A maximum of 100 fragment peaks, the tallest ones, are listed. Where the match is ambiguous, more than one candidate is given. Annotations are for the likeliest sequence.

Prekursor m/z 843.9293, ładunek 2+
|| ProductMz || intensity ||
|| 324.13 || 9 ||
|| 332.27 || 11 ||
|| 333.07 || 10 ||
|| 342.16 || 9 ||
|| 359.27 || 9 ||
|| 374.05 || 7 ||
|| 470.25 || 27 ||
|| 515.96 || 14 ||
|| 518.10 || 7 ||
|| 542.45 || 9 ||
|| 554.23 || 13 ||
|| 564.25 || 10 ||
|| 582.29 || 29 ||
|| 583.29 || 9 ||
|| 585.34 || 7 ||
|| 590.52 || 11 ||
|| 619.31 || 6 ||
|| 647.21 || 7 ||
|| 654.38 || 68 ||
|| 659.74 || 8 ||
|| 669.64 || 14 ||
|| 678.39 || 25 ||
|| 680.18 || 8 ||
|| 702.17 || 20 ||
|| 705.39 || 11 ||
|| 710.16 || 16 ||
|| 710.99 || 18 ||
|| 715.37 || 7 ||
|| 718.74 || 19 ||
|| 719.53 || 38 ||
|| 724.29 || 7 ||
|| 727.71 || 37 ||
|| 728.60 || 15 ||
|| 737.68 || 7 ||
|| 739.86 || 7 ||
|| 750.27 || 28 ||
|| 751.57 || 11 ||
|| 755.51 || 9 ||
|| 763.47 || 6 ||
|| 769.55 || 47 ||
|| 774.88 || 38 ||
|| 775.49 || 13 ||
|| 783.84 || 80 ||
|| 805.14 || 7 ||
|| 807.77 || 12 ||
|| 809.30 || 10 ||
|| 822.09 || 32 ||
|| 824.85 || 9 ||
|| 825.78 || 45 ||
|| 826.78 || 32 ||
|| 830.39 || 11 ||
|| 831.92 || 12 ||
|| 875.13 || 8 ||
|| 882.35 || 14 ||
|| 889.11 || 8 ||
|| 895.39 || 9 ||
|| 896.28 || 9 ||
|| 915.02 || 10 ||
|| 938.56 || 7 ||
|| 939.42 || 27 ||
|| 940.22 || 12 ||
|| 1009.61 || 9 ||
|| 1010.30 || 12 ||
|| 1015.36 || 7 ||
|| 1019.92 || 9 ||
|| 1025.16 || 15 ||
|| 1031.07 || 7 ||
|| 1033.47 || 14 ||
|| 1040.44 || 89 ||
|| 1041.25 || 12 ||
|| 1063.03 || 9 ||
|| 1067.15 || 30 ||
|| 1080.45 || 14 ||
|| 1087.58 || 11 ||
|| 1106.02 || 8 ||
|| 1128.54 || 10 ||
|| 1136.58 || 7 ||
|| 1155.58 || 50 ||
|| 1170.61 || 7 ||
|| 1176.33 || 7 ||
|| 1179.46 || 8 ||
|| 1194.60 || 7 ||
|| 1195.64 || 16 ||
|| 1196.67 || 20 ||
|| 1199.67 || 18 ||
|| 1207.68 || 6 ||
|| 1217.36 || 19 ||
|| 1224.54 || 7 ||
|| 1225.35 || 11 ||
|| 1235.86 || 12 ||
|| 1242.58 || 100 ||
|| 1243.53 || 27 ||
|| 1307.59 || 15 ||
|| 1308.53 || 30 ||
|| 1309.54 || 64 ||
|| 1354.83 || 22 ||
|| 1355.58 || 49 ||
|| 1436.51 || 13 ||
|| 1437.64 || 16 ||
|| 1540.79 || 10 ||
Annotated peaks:
y3 +HWK	470.25
y5 +LA	654.38
y6 +D	769.55
y7 +I	882.35
y8 +G	939.42
y9 +T	1040.44
y10 +D	1155.58
y11 +S	1242.58
y12 +L	1355.58
y13++ +V	727.71
b3 +TMV	332.27
b6 +LSD	647.21
b8 +TG	805.14
b10 +ID	1033.47
b13 +LAH	1354.83
b14 +W	1540.79
y11-H2O	1224.54
b10-H2O	1015.36
b11-H2O	1128.54
b12-H2O	1199.67
a6	619.31
y9 isotope	1041.25
y11 isotope	1243.53
Best match: TMVLSDTGIDLAHWK - 99%
Modified residues: none; Chemical formula: C75H119N19O23S; Calculated monoisotopic mass: 1685.8447 Da; Mass error: -0.4 ppm; Matched intensity: 36%; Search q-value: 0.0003

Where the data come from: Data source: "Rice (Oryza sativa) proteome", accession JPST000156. The sample derives from Oryza sativa. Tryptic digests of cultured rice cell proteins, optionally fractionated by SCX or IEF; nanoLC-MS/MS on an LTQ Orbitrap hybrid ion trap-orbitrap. enzyme=trypsin. Data acquired on LTQ Orbitrap. Low-resolution MS/MS; allow 0.5 m/z on fragment masses.